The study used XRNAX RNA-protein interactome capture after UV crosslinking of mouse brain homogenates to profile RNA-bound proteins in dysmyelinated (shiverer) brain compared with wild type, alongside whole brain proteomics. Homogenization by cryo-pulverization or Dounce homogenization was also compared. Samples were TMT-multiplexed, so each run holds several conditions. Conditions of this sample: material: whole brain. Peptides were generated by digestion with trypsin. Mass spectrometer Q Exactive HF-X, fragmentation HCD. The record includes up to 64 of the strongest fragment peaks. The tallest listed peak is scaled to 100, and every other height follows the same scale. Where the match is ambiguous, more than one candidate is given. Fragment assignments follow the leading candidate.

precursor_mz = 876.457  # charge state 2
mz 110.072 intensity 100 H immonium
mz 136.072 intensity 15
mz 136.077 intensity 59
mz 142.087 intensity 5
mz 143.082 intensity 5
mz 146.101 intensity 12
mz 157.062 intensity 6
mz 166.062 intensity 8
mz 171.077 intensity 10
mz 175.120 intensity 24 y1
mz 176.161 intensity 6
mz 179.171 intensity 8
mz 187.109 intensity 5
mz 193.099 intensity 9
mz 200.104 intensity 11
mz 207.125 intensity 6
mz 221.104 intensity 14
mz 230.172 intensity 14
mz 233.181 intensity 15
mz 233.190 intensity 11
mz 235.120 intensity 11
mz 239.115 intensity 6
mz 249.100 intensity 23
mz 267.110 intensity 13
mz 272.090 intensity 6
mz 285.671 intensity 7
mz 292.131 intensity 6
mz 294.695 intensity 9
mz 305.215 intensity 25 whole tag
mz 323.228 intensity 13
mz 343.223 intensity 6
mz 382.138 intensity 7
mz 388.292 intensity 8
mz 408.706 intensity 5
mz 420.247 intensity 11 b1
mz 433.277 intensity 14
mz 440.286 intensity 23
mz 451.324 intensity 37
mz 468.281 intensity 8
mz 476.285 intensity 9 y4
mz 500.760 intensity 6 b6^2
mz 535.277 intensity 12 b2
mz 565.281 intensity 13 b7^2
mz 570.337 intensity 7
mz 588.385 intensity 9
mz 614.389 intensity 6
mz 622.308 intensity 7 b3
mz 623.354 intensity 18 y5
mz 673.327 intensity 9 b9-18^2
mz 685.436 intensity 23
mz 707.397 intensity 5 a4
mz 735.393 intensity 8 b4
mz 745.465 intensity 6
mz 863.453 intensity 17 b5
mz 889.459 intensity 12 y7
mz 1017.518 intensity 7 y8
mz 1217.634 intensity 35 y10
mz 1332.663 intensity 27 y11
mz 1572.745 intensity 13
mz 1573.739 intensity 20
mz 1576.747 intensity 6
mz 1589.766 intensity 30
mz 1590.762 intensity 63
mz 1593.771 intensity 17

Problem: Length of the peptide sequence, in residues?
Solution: 12 residues in total.

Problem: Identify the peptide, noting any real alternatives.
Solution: [TMTpro]-DN[Deamidated]SIQHEFSLTR, firm, 99%

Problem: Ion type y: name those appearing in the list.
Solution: y1, y4, y5, y7, y8, y10 and y11.

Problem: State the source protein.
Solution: Thy-1 membrane glycoprotein (Thy1, P01831), residues 46 to 57.

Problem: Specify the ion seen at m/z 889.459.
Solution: The peak at m/z 889.459 is assigned to y7, which represents the last 7 residues (HEFSLTR), charge 1+.